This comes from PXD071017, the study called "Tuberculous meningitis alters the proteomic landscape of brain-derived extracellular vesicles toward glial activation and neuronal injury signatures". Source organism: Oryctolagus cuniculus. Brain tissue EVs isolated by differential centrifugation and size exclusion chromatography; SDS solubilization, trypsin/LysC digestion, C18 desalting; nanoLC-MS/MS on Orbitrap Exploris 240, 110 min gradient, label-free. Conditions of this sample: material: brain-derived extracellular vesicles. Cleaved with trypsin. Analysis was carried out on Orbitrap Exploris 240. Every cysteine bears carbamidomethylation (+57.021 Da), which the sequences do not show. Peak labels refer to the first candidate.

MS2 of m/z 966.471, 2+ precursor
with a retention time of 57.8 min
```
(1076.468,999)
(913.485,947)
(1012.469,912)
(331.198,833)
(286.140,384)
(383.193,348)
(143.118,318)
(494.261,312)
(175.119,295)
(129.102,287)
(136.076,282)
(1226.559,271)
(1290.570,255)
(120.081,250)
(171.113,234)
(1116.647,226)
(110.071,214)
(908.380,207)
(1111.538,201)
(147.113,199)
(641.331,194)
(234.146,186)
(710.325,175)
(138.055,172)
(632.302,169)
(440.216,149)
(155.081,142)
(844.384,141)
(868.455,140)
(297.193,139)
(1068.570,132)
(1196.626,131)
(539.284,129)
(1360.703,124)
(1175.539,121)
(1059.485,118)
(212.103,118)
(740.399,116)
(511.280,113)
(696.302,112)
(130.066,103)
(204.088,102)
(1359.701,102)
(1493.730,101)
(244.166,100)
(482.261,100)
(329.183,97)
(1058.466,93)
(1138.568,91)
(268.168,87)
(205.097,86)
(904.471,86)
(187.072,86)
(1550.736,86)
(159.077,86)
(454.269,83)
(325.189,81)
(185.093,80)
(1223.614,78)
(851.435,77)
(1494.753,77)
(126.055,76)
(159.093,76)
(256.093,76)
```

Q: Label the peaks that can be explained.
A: y1 (147.113) | y2 (234.146) | y3 (331.198) | y4 (494.261) | y5 (641.331) | y6 (740.399) | y7 (868.455) | y9 (1068.570) | y10 (1196.626) | y11 (1359.701) | b2 (171.113) | b3 (286.140) | y1-H2O (129.102) | y7-NH3 (851.435) | a2 (143.118) | QTV internal (329.183) | F immonium (120.081) | Y immonium (136.076) | y11 isotope (1360.703)

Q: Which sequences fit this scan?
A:
  GIDASEYQTVQVFYPSK [firm]